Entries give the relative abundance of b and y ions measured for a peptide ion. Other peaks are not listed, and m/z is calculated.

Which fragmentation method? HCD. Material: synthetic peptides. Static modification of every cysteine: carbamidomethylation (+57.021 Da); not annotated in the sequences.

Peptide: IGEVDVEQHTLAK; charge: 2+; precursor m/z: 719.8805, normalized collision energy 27
147.113 23 y1
171.113 29 b2
218.150 29 y2
300.155 75 b3
331.234 13 y3
399.224 26 b4
432.282 22 y4
514.251 32 b5
520.772 9 y9(2+)
569.341 15 y5
570.306 42 y10(2+)
611.309 4 b11(2+)
613.319 9 b6
634.828 38 y11(2+)
663.338 89 y12(2+)
697.399 26 y6
742.362 4 b7
826.442 57 y7
870.420 4 b8
925.510 43 y8
1007.479 10 b9
1040.537 100 y9
1108.527 14 b10
1139.605 31 y10
1221.611 14 b11
1268.648 8 y11
1292.648 15 b12
1325.670 14 y12

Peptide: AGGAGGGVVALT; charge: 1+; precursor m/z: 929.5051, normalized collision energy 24
186.087 1 b3
233.150 1 y2
257.124 1 b4
304.187 1 y3
314.146 2 b5
371.167 3 b6
403.255 3 y4
428.189 10 b7
502.324 2 y5
527.257 91 b8
559.345 2 y6
616.366 2 y7
626.326 100 b9
673.388 6 y8
697.363 97 b10
744.425 1 y9
801.446 4 y10
810.447 98 b11
858.468 1 y11

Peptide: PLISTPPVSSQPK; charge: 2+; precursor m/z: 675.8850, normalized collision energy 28
147.113 7 y1
211.144 75 b2
244.166 24 y2
324.228 31 b3
372.224 3 y3
411.260 11 b4
420.235 8 y8(2+)
459.256 3 y4
512.308 14 b5
546.288 4 y5
609.361 2 b6
742.409 7 y7
839.462 100 y8
940.510 16 y9
1027.542 38 y10
1107.604 2 b11
1140.626 26 y11
1253.710 2 y12

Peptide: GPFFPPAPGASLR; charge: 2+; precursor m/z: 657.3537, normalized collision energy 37
155.081 30 b2
175.119 4 y1
288.203 1 y2
300.677 9 y6(2+)
302.150 28 b3
336.195 1 y7(2+)
375.235 1 y3
384.722 5 y8(2+)
433.248 25 y9(2+)
446.272 1 y4
449.218 2 b4
503.294 2 y5
546.271 1 b5
600.346 20 y6
671.383 7 y7
714.361 1 b7
768.436 40 y8
865.489 100 y9
1012.557 7 y10
1159.626 3 y11

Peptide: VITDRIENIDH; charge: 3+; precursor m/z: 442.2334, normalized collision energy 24
156.077 14 y1
213.160 14 b2
271.104 5 y2
293.171 1 b5(2+)
314.140 1 y5(2+)
314.207 1 b3
349.713 1 b6(2+)
384.188 1 y3
414.235 1 b7(2+)
448.733 3 y7(2+)
498.231 1 y4
506.246 3 y8(2+)
556.770 100 y9(2+)
585.336 1 b5
613.312 19 y10(2+)
627.273 1 y5
740.357 1 y6
941.505 1 b8

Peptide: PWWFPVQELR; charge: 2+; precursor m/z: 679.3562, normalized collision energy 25
175.119 3 y1
284.139 83 b2
288.203 2 y2
371.216 2 y6(2+)
417.246 3 y3
444.751 2 y7(2+)
470.219 41 b3
537.790 2 y8(2+)
545.304 3 y4
617.287 21 b4
630.830 11 y9(2+)
644.373 2 y5
714.340 2 b5
741.425 93 y6
813.408 1 b6
888.494 60 y7
1070.509 1 b8
1074.573 100 y8
1183.594 1 b9
1260.652 7 y9